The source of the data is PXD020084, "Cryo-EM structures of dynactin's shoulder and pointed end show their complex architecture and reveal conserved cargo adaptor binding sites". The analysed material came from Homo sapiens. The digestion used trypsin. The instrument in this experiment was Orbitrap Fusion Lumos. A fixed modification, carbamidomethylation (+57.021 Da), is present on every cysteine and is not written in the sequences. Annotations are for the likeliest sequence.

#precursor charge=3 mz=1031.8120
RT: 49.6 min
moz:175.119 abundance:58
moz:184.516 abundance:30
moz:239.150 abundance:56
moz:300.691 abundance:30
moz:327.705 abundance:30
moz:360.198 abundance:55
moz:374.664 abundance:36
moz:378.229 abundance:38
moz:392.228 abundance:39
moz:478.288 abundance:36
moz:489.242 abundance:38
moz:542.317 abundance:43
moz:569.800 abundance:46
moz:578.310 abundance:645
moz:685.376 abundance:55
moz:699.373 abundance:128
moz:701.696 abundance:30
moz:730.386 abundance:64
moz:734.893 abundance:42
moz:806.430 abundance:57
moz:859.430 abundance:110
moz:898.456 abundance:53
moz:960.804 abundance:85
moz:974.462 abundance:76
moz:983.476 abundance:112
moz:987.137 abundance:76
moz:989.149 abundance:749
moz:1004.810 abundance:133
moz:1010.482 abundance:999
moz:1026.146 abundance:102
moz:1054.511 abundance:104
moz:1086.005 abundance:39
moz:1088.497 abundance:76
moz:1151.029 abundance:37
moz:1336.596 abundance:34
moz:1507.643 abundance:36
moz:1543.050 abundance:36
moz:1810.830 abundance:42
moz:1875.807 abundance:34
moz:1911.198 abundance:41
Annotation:
175.119: y1
239.150: b2-17
327.705: b5^2
360.198: y3
392.228: b6^2
489.242: y4
569.800: b10-17^2
578.310: b10^2
699.373: b12^2
730.386: y6
734.893: b13^2
859.430: y7
974.462: y8
1010.482: precursor-64^3
1026.146: precursor-17^3
1088.497: y9
Possible sequences:
1) VRELRETVGDLEAM(ox)NEM(ox)NDELQENAR: highly likely, 90%
Explained intensity: 57% | From protein: Dynactin subunit 1 (DCTN1, Q14203)